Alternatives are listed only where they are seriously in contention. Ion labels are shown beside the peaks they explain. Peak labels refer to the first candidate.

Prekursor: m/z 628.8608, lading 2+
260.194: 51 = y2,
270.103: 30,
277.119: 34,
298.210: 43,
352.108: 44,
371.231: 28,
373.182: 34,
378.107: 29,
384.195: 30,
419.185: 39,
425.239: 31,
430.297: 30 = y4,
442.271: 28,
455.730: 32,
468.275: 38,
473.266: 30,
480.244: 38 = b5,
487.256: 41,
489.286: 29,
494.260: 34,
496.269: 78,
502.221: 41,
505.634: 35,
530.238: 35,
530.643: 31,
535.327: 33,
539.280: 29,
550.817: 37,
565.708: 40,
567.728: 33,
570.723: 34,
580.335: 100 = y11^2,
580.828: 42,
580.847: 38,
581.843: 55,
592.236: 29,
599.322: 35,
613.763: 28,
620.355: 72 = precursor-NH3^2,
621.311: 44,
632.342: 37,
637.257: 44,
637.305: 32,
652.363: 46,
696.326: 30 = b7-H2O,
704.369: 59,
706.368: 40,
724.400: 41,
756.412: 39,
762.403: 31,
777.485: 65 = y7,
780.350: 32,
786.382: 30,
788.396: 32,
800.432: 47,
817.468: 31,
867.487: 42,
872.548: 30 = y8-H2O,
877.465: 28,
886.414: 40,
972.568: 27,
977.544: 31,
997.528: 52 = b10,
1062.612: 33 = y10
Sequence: PPGDLFSLIGLK
Match confidence: 60%
Runners-up: anything else [40%]
Precursor neutral mass: 1255.707 Da

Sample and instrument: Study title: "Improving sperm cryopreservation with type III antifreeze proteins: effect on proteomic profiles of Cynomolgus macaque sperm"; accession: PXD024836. Sample conditions: organism: Macaca fascicularis; material: sperm. The proteins underwent trypsin digestion. Instrument = timsTOF Pro.